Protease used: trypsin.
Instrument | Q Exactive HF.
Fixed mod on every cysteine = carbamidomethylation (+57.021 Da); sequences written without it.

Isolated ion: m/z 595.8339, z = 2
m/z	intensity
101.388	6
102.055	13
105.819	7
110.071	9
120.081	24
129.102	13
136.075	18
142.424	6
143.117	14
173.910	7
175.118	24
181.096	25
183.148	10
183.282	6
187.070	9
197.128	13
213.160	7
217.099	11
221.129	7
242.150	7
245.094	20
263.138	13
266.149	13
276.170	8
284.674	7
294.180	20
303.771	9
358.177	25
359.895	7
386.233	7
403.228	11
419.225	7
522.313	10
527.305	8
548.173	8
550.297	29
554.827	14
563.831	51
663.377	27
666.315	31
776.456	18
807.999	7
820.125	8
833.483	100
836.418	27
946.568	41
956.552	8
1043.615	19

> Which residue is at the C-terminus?
Arginine (R).

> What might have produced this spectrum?
M(ox)PLGLLFVER (0.99)

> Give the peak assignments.
imm(E) = 102.06, imm(F) = 120.08, y1 = 175.12, b2-CH4SO = 181.10, a2 = 217.10, b2 = 245.09, b3-CH4SO = 294.18, b3 = 358.18, y3 = 403.23, y9 2+ = 522.31, y4 = 550.30, parent-CH4SO 2+ = 563.83, y5 = 663.38, y6 = 776.46, y7 = 833.48, y8 = 946.57, y9 = 1043.62

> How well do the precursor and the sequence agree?
The calculated value is m/z 595.8337, and the resulting error is +0.3 ppm.